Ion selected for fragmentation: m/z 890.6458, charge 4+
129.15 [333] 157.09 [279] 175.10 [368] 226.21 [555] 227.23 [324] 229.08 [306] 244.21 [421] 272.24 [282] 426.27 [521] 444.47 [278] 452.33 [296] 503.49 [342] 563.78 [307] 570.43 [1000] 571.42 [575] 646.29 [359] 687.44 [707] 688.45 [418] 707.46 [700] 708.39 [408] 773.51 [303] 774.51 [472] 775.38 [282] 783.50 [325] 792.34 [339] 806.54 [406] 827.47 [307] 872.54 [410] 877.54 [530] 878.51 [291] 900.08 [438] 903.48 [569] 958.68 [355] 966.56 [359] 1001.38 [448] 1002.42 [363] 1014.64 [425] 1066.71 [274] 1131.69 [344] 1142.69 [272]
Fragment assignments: no ion series assigned
Interpretation: unidentified
Observed mass: 3558.554 Da

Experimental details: This one is from Mus musculus. Acquisition instrument: Orbitrap Fusion Lumos. The fragment scans are low resolution (about ±0.5 m/z).